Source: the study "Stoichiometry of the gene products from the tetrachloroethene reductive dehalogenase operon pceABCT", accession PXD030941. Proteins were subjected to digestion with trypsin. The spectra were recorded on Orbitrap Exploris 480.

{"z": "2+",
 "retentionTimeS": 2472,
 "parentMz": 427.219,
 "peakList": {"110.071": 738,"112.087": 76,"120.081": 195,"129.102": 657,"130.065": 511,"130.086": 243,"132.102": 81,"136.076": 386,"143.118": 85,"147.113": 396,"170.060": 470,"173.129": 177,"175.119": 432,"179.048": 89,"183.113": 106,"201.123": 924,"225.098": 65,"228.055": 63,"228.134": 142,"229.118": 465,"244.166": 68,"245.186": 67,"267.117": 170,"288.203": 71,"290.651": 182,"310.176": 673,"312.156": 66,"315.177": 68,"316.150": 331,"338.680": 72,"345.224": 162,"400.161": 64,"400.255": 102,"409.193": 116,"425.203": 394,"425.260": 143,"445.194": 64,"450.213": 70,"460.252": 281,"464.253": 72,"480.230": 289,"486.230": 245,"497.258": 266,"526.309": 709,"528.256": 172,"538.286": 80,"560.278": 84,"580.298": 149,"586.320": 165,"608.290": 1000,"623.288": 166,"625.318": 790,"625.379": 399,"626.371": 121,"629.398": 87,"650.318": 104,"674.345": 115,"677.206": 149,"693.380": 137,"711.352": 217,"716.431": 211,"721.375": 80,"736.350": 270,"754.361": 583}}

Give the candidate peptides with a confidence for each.
1. VESIDYK | 99%

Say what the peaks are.
147.113 (y1), 310.176 (y2), 425.203 (y3), 538.286 (y4), 625.318 (y5), 754.361 (y6), 229.118 (b2), 316.150 (b3), 129.102 (y1-H2O), 130.086 (y1-NH3), 608.290 (y5-NH3), 736.350 (y6-H2O), 201.123 (a2), 445.194 (internal-ESID), 136.076 (immonium Y)